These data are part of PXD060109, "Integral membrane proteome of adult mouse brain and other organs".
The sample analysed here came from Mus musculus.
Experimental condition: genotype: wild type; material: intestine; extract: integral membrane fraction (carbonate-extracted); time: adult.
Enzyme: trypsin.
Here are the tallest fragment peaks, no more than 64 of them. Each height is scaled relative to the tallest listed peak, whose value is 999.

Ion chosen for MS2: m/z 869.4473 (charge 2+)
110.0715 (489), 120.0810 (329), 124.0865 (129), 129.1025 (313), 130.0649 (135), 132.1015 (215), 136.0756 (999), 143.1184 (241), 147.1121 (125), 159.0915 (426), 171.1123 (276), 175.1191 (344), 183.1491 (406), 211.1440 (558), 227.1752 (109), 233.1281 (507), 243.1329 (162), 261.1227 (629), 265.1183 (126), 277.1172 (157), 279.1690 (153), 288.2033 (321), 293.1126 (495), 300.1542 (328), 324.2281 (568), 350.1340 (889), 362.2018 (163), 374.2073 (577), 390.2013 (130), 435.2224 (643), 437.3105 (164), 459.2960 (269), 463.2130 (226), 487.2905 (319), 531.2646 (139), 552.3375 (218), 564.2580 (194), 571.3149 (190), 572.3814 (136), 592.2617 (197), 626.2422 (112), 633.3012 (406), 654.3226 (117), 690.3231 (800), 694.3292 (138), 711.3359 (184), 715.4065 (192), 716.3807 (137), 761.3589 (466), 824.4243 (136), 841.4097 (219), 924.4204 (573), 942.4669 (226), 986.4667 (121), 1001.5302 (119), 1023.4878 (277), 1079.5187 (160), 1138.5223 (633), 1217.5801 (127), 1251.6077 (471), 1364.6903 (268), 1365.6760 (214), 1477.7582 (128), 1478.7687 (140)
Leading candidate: YPLLLDVYAGPC(pam)SQK
Confidence: likely, 75%
Peak assignments: y1-H2O (129.10), Imm-Y (136.08), y1 (147.11), a2 (233.13), b2 (261.12), internal PLL (324.23), y3 (362.20), b3 (374.21), internal PLLL (437.31), a4 (459.30), b4 (487.29), internal PLLLD (552.34), y5 (633.30), y6 (690.32), b6 (715.41), y7 (761.36), y8 (924.42), y9 (1023.49), y10 (1138.52), y11 (1251.61), y12 (1364.69), y13 (1477.76), y13 isotope (1478.77)